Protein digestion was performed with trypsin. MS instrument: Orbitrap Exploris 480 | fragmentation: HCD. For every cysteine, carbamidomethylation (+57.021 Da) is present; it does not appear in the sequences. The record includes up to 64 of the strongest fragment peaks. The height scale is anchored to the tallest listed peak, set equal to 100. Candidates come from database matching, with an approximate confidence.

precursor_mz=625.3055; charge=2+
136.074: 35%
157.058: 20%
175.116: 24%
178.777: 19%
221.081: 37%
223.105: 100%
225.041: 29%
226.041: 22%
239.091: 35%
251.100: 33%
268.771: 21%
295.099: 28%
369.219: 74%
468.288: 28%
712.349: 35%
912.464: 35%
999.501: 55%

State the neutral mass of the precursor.
First m/z − 1.00728, then × 2: 1248.596 Da.

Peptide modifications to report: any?
Modifications to report: none.

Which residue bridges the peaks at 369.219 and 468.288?
A difference of 99.069 is observed; it matches valine (V), residue mass 99.068.

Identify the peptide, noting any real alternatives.
SYSSLDEVPPR
Chance of being right: 99%
Other possibilities: n/a

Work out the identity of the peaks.
y1 (175.116) | y3 (369.219) | y4 (468.288) | y6 (712.349) | y8 (912.464) | y9 (999.501) | b2 (251.100) | a2 (223.105) | Imm-Y (136.074)

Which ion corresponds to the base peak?
The peak at m/z 223.105 belongs to a2, i.e. the first 2 residues (SY), charge 1+, minus CO.

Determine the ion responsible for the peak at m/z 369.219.
Peak m/z 369.219 -> y3: the last 3 residues (PPR), charge 1+.

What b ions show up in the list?
b2.

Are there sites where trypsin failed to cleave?
Missed cleavages: none.